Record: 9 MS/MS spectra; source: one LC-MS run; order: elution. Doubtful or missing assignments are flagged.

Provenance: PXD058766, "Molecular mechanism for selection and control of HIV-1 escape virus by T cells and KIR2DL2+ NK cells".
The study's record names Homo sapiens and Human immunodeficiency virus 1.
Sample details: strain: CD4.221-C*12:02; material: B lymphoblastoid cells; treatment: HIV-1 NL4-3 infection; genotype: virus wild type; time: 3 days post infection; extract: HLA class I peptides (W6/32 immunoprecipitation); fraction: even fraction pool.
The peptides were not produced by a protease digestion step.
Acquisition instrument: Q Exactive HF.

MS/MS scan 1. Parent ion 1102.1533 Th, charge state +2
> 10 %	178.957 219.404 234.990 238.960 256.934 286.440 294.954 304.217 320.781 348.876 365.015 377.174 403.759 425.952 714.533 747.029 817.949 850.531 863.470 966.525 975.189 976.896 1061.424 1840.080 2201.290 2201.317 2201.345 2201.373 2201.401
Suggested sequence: not identified

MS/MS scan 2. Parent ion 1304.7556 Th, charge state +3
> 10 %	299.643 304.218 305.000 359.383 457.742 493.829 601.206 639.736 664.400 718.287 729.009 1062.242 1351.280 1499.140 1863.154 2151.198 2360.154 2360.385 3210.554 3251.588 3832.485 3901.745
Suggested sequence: not identified

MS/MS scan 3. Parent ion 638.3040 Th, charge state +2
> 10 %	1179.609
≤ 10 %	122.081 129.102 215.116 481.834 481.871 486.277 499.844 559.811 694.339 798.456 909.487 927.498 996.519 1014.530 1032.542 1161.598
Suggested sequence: not identified

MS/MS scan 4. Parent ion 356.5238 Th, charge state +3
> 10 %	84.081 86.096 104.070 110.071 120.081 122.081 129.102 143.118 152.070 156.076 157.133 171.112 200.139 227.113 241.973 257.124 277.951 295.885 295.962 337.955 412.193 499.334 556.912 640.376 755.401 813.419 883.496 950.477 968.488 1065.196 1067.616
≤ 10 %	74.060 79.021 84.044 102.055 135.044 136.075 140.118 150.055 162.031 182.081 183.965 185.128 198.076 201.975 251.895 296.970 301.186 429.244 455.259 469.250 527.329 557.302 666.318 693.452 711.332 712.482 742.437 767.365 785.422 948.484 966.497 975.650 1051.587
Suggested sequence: VSRIAEGGAAH (prob. 0.90)
Chemical formula: C44H74N16O15 | Calculated monoisotopic mass: 1066.5520 Da | Order taken from the database: S2-A5, G7-A9
Annotated peaks: Imm-E-18 (84.04), Imm-L/I (86.10), Imm-E (102.06), Imm-H (110.07), y1 (156.08), y2 (227.11), int. GGAA (257.12), y5 (412.19), a5 (499.33), b5 (527.33), y10-18 (950.48), y10 (968.49)

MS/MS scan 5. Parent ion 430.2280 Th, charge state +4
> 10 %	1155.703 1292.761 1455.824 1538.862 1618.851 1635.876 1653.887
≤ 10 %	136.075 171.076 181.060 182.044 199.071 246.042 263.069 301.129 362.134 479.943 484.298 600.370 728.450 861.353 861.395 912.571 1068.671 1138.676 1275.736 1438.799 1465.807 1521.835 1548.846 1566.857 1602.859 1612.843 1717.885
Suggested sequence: DM(ox)YHSRALQVVRAR (prob. 0.99)
Chemical formula: C72H120N26O21S | Calculated monoisotopic mass: 1716.8842 Da | Order taken from the database: A7-L8, Q9-R14
Annotated peaks: Imm-Y (136.08), b2-64 (199.07), b2 (263.07), int. YH (301.13), b3-64 (362.13), y4-17 (484.30), y6 (728.45), y8 (912.57), y9 (1068.67), y10-17 (1138.68), y10 (1155.70), y11-17 (1275.74), y11 (1292.76), y12-17 (1438.80), y12 (1455.82), y13-64 (1538.86), y13 (1602.86), prec (1717.89)

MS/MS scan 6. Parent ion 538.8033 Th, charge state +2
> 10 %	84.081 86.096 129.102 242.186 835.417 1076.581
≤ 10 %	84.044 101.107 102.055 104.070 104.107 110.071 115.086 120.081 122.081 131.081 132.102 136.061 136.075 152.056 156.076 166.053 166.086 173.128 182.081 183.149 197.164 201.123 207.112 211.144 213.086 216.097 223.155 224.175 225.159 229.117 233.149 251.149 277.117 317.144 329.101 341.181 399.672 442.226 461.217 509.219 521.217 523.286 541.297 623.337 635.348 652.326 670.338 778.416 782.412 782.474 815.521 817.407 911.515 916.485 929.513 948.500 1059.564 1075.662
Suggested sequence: KLPDKTVEF (prob. 0.95)
Chemical formula: C50H81N11O15 | Calculated monoisotopic mass: 1075.5914 Da | Order taken from the database: P3-D4, K5-V7
Annotated peaks: Imm-E-18 (84.04), Imm-K-17 (84.08), Imm-L/I (86.10), a1 (101.11), Imm-E (102.06), Imm-F (120.08), y1 (166.09), b2-18 (224.18), b2-17 (225.16), b2 (242.19), y2-18 (277.12), int. PDK (341.18), int. PDKT (442.23), int. PDKTV (541.30), y5 (623.34), int. PDKTVE (670.34), b7 (782.47), y7-18 (817.41), y7 (835.42), b8 (911.52), y8 (948.50)

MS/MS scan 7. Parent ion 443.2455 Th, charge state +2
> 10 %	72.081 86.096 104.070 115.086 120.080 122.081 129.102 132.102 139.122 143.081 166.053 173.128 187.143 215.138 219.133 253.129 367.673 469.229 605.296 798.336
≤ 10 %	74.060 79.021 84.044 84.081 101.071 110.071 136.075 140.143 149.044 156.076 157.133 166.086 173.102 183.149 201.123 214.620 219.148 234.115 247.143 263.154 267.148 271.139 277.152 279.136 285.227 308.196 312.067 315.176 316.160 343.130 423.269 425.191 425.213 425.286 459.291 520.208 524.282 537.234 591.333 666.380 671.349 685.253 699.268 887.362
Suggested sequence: TIFVTAPH (prob. 0.80)
Annotated peaks: Imm-V (72.08), a1 (74.06), Imm-L/I (86.10), Imm-H (110.07), Imm-F (120.08), y1 (156.08), int. VT-28 (173.13), a2 (187.14), int. VT (201.12), b2 (215.14), int. FV-28 (219.15), int. FV (247.14), y2 (253.13), y4 (425.21), y5 (524.28), y6 (671.35)

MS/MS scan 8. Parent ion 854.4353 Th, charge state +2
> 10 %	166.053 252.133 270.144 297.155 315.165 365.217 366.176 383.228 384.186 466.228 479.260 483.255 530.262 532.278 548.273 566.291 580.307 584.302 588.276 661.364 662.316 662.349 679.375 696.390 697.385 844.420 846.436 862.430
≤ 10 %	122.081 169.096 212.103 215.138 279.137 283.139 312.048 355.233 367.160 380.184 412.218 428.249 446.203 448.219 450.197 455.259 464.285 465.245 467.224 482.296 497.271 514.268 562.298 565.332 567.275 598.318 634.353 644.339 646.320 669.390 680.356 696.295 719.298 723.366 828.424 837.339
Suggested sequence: unidentified

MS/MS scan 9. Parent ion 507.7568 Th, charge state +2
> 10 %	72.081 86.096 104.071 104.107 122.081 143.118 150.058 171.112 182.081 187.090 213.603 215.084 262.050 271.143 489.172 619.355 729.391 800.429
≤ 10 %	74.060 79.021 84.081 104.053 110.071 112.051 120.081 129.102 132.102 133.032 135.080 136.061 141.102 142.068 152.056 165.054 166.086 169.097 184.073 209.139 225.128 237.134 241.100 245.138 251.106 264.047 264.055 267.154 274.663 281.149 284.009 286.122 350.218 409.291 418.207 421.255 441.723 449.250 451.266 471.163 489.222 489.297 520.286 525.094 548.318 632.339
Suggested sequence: unidentified